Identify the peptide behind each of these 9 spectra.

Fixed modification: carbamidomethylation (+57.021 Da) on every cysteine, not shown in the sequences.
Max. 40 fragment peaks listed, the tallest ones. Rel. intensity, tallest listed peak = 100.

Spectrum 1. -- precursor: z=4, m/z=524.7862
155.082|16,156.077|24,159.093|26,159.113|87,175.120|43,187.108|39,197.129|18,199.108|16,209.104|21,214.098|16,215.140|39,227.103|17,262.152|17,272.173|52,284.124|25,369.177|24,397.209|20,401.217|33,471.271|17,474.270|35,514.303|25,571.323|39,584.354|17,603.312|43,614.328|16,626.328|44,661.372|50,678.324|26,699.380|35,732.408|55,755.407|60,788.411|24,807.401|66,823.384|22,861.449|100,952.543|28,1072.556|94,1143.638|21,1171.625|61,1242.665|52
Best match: HAAELRPAPEVAVPSPGELR - 90%
Modified residues: none; Explained intensity: 35%; Bonds covered: 8 of 19; Species: Streptomyces rimosus; Measured neutral mass: 2095.116 Da
Fragment annotation: y1 (175.120), b2 (209.104), int PGE (284.124), int APEV (397.209), y4 (474.270), y5 (571.323), precursor³⁺ (699.380), y7 (755.407), b10 (1072.556), a11 (1143.638), b11 (1171.625), b12 (1242.665)

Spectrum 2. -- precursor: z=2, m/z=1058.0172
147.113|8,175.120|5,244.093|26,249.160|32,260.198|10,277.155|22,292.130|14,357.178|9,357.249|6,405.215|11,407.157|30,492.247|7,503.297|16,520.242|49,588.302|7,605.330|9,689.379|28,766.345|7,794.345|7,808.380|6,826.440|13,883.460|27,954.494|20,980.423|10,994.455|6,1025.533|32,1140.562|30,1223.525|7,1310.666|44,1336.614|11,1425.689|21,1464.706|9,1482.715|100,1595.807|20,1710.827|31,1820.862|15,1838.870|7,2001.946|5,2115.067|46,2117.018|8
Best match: IYQDIGDGLDAAGHWGWLK - 99%
Modified residues: none; Explained intensity: 82%; Bonds covered: 16 of 18; Species: Streptomyces rimosus; Measured neutral mass: 2114.020 Da
Fragment annotation: y1 (147.113), int QD (244.093), a2 (249.160), y2 (260.198), b2 (277.155), int YQ (292.130), int QDI (357.178), b3 (405.215), int YQD (407.157), a4 (492.247), y4 (503.297), b4 (520.242), y5 (689.379), y6 (826.440), y7 (883.460), y8 (954.494), y9 (1025.533), y10 (1140.562), y12 (1310.666), y13 (1425.689), y14-H2O (1464.706), y14 (1482.715), y15 (1595.807), y16 (1710.827), y17-H2O (1820.862), y18 (2001.946)

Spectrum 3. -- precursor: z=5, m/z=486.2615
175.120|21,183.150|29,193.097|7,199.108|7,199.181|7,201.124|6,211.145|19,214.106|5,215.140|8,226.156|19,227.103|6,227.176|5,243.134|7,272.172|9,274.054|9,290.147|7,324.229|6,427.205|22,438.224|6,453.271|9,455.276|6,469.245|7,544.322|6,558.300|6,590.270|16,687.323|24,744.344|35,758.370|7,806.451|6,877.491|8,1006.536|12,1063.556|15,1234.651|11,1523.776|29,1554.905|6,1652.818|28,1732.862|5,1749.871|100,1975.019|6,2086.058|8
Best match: PLLEPKPEALRPAAAEGPYHDR - 99%
Modified residues: none; Explained intensity: 77%; Bonds covered: 13 of 21; Species: Streptomyces rimosus; Measured neutral mass: 2426.271 Da
Fragment annotation: y1 (175.120), a2 (183.150), int EP-CO (199.108), int LL-CO (199.181), b2 (211.145), y3²⁺ (214.106), int LE-CO (215.140), int PK (226.156), int EP (227.103), int LL (227.176), int LE (243.134), y2 (290.147), b3 (324.229), y3 (427.205), b4 (453.271), y4 (590.270), y5 (687.323), y6 (744.344), y14 (1523.776), b15 (1554.905), y15 (1652.818), y16 (1749.871), y18 (1975.019), y19-H2O (2086.058)

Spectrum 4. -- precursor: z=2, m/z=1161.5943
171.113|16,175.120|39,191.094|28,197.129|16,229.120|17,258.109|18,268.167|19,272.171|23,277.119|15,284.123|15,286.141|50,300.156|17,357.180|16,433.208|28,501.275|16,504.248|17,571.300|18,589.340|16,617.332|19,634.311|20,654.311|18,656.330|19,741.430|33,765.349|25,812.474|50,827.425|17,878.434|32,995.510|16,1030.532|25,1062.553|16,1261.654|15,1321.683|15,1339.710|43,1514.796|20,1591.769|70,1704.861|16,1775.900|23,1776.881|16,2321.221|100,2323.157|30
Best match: GVEFIAINTDAQALLMSDADVK via the M+1 peak - 90%
Modified residues: none; Explained intensity: 34%; Bonds covered: 10 of 21; Measured neutral mass: 2321.174 Da (M+1 peak)
Fragment annotation: b3 (286.141), b4 (433.208), a6 (589.340), b6 (617.332), y6 (634.311), y7 (765.349), b8-NH3 (827.425), y8 (878.434), y10 (1062.553), y12 (1261.654), y15 (1591.769), y16 (1704.861), y17 (1775.900)

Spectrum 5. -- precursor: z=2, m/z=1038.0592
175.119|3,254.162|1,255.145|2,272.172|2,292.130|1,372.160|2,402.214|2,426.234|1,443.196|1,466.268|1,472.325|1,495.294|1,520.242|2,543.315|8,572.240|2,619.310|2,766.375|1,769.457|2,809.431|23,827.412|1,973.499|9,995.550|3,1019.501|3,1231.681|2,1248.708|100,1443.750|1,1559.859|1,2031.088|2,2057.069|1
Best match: TALTEVPDPRPEPAEVVVR - 90%
Modified residues: none; Explained intensity: 64%; Bonds covered: 6 of 18; Species: Streptomyces rimosus; Measured neutral mass: 2074.104 Da
Fragment annotation: y1 (175.119), int PR (254.162), y4 (472.325), y7 (769.457), b8 (827.412), y9 (995.550), y11-NH3 (1231.681), y11 (1248.708), y13-NH3 (1443.750), y14 (1559.859)

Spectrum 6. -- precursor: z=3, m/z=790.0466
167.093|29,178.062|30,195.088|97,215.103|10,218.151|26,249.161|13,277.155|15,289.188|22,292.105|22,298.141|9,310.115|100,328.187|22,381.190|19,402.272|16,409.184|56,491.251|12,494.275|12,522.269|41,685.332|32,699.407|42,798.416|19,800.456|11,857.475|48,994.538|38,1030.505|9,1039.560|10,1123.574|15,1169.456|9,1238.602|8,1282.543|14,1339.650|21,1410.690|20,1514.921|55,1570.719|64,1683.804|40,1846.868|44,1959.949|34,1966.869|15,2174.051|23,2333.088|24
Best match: GHDVLYICATDEHGTPAELAAK - 99%
Modified residues: only the fixed ones; Explained intensity: 87%; Bonds covered: 17 of 21; Species: Streptomyces rimosus; Measured neutral mass: 2367.118 Da
Fragment annotation: a2 (167.093), b2 (195.088), int DV (215.103), y2 (218.151), int LY-CO (249.161), int LY (277.155), y3 (289.188), b3-H2O (292.105), int PAE (298.141), b3 (310.115), int DVL (328.187), a4 (381.190), y4 (402.272), b4 (409.184), int DVLY (491.251), a5 (494.275), b5 (522.269), b6 (685.332), y7 (699.407), b7 (798.416), y8 (800.456), y9 (857.475), y10 (994.538), y11 (1123.574), y12 (1238.602), y13 (1339.650), y14 (1410.690), y15 (1570.719), y16 (1683.804), y17 (1846.868), y18 (1959.949), b18 (1966.869), y20 (2174.051)

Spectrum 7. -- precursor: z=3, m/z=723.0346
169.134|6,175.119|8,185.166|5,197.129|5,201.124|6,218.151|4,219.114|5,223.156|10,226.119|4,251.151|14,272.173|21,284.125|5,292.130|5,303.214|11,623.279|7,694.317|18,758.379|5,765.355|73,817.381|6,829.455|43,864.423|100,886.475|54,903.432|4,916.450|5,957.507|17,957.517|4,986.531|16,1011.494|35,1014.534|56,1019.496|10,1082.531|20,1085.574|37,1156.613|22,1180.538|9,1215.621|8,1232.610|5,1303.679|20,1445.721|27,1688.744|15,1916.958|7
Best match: HLEGADAAVFAAGAGPGSGIDRK - 99%
Modified residues: none; Explained intensity: 76%; Bonds covered: 13 of 22; Species: Streptomyces rimosus; Measured neutral mass: 2166.082 Da
Fragment annotation: b4²⁺ (219.114), a2 (223.156), int AGP (226.119), b2 (251.151), y2 (303.214), b6 (623.279), b7 (694.317), b8 (765.355), y8 (829.455), b9 (864.423), y9 (886.475), y10 (957.507), b10 (1011.494), y11 (1014.534), b11 (1082.531), y12 (1085.574), y13 (1156.613), y14 (1303.679), y21 (1916.958)

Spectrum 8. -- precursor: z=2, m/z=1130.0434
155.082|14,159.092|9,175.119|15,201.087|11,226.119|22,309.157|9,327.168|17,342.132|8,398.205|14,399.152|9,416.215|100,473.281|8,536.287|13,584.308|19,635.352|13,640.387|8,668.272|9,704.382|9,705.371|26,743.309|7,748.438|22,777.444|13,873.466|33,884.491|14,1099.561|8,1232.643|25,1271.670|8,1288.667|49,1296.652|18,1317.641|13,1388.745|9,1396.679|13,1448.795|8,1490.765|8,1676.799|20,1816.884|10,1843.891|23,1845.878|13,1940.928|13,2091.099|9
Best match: GPEDTWWVPAHLGGTAPAPGATA - 90%
Modified residues: none; Explained intensity: 46%; Bonds covered: 6 of 22; Species: Streptomyces rimosus; Measured neutral mass: 2258.072 Da
Fragment annotation: b2 (155.082), imm W (159.092), int APG (226.119), int GTAP (327.168), int PED (342.132), y5-H2O (398.205), b4 (399.152), y5 (416.215), y7 (584.308), b6-H2O (668.272), y15 (1288.667), b18 (1843.891), b19 (1940.928)

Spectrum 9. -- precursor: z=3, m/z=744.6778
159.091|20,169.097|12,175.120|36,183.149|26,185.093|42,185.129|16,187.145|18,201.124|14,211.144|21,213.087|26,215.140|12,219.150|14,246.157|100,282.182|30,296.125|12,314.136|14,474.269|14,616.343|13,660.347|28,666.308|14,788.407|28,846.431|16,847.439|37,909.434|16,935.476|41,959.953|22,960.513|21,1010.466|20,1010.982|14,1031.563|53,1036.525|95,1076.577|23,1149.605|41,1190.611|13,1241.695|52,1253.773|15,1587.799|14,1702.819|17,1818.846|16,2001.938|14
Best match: DPTTDDVSDHLTFQWLDAR - 99%
Modified residues: none; Explained intensity: 58%; Bonds covered: 13 of 18; Species: Streptomyces rimosus; Measured neutral mass: 2231.012 Da
Fragment annotation: imm W (159.091), y1 (175.120), a2 (185.093), int LT-CO (187.145), b2 (213.087), int LT (215.140), y2 (246.157), b3-H2O (296.125), b3 (314.136), y4 (474.269), y5 (660.347), y6 (788.407), y15²⁺ (909.434), y7 (935.476), y16²⁺ (959.953), y8 (1036.525), y9 (1149.605), y13 (1587.799), y14 (1702.819), y17-H2O (2001.938)

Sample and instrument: Source species: Streptomyces rimosus subsp. rimosus. Enzymatic digestion was performed using trypsin. Source instrument: Q Exactive HF. The peak lists were processed by MaxQuant, which moves fragments of known charge to their 1+ m/z.